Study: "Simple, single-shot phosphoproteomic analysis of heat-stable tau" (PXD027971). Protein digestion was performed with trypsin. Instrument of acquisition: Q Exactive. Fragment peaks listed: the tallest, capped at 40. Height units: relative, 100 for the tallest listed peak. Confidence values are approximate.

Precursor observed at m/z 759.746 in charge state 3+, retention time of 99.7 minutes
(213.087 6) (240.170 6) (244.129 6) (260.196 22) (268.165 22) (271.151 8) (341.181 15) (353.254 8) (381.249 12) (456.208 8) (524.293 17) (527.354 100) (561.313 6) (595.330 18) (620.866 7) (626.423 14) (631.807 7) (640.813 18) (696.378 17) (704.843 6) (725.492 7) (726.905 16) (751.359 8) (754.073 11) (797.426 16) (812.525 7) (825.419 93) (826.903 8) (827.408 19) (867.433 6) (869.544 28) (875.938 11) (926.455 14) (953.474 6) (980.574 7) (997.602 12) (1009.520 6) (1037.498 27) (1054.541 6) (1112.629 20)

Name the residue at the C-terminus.
Lysine, K.

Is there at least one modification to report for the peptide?
Modifications to report: none.

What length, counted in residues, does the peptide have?
Peptide length = 22 residues.

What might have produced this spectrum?
1. NRGPVATEPDKDQGSVVPGLLK [firm, 99%]

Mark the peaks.
213.087 -> int PD | 244.129 -> int DK | 260.196 -> y2 | 268.165 -> int PVA | 271.151 -> b2 | 341.181 -> int PDK | 381.249 -> int PGLL | 456.208 -> int PDKD | 524.293 -> b5 | 527.354 -> y5 | 595.330 -> b6 | 620.866 -> y12++ | 626.423 -> y6 | 631.807 -> b12-H2O++ | 640.813 -> b12++ | 696.378 -> b7 | 704.843 -> b13++ | 725.492 -> y7 | 726.905 -> y14++ | 754.073 -> parent-NH3+++ | 797.426 -> a8 | 812.525 -> y8 | 825.419 -> b8 | 867.433 -> b17-NH3++ | 869.544 -> y9 | 875.938 -> b17++ | 980.574 -> y10-NH3 | 997.602 -> y10 | 1009.520 -> b20++ | 1037.498 -> b10 | 1112.629 -> y11

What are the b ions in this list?
b2, b5, b6, b7, b8, b10, b12, b13, b17 and b20.

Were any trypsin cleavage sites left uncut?
Missed after R2 and K11; count 2.

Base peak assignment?
The m/z 527.354 peak is y5, meaning the last 5 residues (PGLLK), charge 1+.